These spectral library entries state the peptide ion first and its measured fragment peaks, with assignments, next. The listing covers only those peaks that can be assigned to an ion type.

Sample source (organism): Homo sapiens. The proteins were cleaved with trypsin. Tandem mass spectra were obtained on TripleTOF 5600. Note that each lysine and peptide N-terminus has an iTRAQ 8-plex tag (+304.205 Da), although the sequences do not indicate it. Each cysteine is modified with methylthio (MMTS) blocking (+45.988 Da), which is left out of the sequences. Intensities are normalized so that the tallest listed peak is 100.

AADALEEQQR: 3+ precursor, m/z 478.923
[175.121, 34] y1
[258.110, 17] internal-ADA
[286.147, 11] y2-NH3
[376.249, 54] b1
[431.236, 25] y3
[447.292, 26] b2
[560.280, 41] y4
[562.315, 93] b3
[633.353, 100] b4
[671.323, 18] y5-H2O
[689.327, 39] y5
[802.406, 9] y6
Certainty: 99%

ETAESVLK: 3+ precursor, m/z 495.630
[102.055, 5] imm(E)
[274.190, 1] y2-NH3^2
[282.707, 2] y2^2
[305.212, 9] tag ion
[434.250, 38] b1
[451.317, 100] y1
[507.310, 2] a2
[517.291, 24] b2-H2O
[535.299, 25] b2
[564.398, 58] y2
[578.346, 4] a3
[588.328, 9] b3-H2O
[606.342, 29] b3
[717.367, 1] b4-H2O
[735.378, 20] b4
[804.402, 37] b5-H2O
[822.411, 23] b5
[903.460, 4] b6-H2O
Certainty: 99%

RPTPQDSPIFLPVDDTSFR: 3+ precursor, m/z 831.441
[158.092, 6] y1-NH3
[211.142, 5] internal-PI
[461.305, 21] b1
[468.730, 8] y8^2
[500.279, 29] b6^2
[510.273, 32] y4
[534.798, 18] b7-H2O^2
[543.791, 31] b7^2
[583.815, 2] b8-NH3^2
[592.323, 28] b8^2
[625.293, 31] y5
[648.856, 20] b9^2
[659.427, 8] b3
[839.373, 9] y7
[884.519, 4] b5
[918.448, 4] y8-H2O
[936.440, 100] y8
[999.555, 28] b6
[1049.512, 18] y9
[1086.584, 17] b7
[1165.620, 12] b8-H2O
[1196.583, 22] y10
[1493.740, 4] y13
Certainty: 99%

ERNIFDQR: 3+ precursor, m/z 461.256
[102.055, 7] imm(E)
[112.087, 12] imm(R-NH3)
[158.090, 13] y1-NH3
[175.121, 26] y1
[286.153, 15] y2-NH3
[303.179, 100] y2
[352.705, 7] b3^2
[409.243, 5] b4^2
[434.255, 14] b1
[540.290, 26] b6^2
[565.282, 5] y4
[590.357, 6] b2
[687.373, 12] b3-NH3
Certainty: 99%

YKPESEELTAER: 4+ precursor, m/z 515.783
[102.056, 11] imm(E)
[136.077, 20] imm(Y)
[155.083, 4] internal-TA-H2O
[158.092, 11] y1-NH3
[173.093, 12] internal-TA
[175.120, 43] y1
[189.088, 7] internal-ES-CO
[197.130, 8] internal-LT-H2O
[199.072, 6] internal-ES-H2O
[199.109, 27] internal-PE-CO
[201.087, 6] internal-AE
[215.141, 9] internal-LT
[217.083, 12] internal-ES
[227.104, 33] internal-PE
[259.094, 5] internal-EE
[286.153, 4] y2-H2O
[287.138, 10] y2-NH3
[296.128, 14] internal-PES-H2O
[304.165, 14] y2
[314.137, 13] internal-PES
[358.173, 6] y3-NH3
[375.202, 44] y3
[440.280, 21] a1
[443.181, 5] internal-PESE
[458.238, 3] y4-H2O
[459.226, 5] y4-NH3
[468.273, 43] b1
[476.249, 100] y4
[571.322, 5] y5-H2O
[572.221, 5] internal-PESEE
[589.332, 52] y5
[598.357, 4] b5-H2O^2
[700.365, 10] y6-H2O
[718.372, 30] y6
[829.403, 5] y7-H2O
[847.419, 9] y7
[872.580, 14] a2
[900.575, 71] b2
[916.441, 6] y8-H2O
[934.451, 17] y8
[1045.481, 4] y9-H2O
[1063.495, 6] y9
[1126.675, 7] b4
[1160.552, 3] y10
[1342.748, 8] b6
[1471.794, 7] b7
Certainty: 99%